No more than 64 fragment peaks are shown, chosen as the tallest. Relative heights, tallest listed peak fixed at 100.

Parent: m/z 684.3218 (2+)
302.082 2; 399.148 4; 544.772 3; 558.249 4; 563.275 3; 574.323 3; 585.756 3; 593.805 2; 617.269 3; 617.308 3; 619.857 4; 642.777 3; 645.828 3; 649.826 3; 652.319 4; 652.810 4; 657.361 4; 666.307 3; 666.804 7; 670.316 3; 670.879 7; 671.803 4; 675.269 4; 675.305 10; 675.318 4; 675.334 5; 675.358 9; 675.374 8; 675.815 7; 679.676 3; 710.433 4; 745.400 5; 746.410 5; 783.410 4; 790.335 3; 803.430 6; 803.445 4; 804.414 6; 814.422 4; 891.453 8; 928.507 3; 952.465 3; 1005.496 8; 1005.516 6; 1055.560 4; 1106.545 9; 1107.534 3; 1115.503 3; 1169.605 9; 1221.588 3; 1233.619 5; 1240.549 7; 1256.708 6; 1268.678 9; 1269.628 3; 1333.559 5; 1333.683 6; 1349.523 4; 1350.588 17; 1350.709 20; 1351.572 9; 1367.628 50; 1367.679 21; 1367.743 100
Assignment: M[Oxidation]NTN[Deamidated]SGATTAQVR
ID confidence: less likely
Observed mass: 1366.629 Da
Marked peaks: 574.32: y_5 | 675.37: y_6 | 746.41: y_7 | 803.43: y_8 | 1005.50: y_10 | 1106.55: y_11 | 657.36: y_6-H2O | 544.77: y_11-H2O(2+) | 675.31: precursor-H2O(2+)

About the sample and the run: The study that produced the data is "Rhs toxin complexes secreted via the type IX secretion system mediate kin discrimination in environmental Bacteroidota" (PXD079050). The origin of the sample is Chryseobacterium nematophagum. The sample: material: culture supernatant (secreted proteins); genotype: wild type; time: overnight culture; extract: TCA precipitation. Enzyme: trypsin. Instrument of acquisition: timsTOF HT.